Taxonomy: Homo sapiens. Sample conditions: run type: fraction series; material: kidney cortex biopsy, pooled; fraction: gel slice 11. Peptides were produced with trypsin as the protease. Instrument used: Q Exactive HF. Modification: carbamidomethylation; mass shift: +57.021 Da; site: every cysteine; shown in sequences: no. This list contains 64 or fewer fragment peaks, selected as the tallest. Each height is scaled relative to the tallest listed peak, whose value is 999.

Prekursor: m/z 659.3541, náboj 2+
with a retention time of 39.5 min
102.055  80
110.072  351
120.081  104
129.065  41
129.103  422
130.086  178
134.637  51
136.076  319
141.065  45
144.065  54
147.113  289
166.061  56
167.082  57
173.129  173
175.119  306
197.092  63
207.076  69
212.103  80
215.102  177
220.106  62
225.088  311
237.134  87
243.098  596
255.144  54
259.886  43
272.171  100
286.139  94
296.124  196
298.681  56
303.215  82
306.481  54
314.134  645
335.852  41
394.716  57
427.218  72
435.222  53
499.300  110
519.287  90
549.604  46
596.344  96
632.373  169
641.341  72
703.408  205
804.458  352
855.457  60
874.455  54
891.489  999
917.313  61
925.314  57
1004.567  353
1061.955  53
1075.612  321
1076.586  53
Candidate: [+42.0106]-EAALSTALSEKR
ID confidence: 70%
Lower-ranked matches: anything else (30%)
Measured neutral mass: 1316.694 Da
Marked peaks: y(8) = 891.489, b(3) = 314.134, b(2) = 243.098, y(9) = 1004.567, y(7) = 804.458, y(10) = 1075.612, b(2)-H2O = 225.088, y(1) = 175.119, y(6) = 703.408, b(3)-H2O = 296.124, a(2) = 215.102, y(5) = 632.373, a(3) = 286.139, y(4) = 519.287, y(2) = 303.215, immonium E = 102.055, b(4) = 427.218, a(1) = 144.065, y(8)-NH3 = 874.455